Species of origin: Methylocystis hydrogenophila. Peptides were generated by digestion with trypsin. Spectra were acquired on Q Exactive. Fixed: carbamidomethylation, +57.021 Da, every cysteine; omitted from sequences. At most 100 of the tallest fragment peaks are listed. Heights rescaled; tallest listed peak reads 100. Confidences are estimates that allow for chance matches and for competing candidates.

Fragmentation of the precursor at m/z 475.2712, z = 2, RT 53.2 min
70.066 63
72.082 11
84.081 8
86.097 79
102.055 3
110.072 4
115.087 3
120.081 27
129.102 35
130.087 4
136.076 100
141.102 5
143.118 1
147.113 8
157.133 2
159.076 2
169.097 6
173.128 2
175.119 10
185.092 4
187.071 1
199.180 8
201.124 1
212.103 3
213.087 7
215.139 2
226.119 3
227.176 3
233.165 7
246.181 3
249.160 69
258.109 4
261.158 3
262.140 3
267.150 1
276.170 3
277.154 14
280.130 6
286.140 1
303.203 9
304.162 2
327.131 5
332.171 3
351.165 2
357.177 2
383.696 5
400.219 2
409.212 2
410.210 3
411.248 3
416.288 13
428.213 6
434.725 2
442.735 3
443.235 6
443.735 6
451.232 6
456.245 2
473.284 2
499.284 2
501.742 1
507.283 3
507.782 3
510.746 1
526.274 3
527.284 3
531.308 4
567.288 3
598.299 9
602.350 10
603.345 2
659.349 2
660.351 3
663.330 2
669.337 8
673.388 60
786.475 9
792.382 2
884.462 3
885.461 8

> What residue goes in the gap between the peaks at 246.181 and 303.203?
The interval measures 57.022 and matches glycine (G), residue mass 57.021.

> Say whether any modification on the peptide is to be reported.
No modifications to list.

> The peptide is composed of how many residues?
The peptide has 9 residues.

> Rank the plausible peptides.
YLAADLGVK, probability 0.99

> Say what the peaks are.
147.11 is y(1), 246.18 is y(2), 303.20 is y(3), 416.29 is y(4), 531.31 is y(5), 602.35 is y(6), 673.39 is y(7), 786.48 is y(8), 277.15 is b(2), 129.10 is y(1)-H2O, 130.09 is y(1)-NH3, 249.16 is a(2), 159.08 is int(AD-CO), 187.07 is int(AD), 258.11 is int(AAD), 286.14 is int(DLG), 357.18 is int(ADLG), 72.08 is imm. V, 84.08 is imm. K-NH3, 86.10 is imm. L/I, 136.08 is imm. Y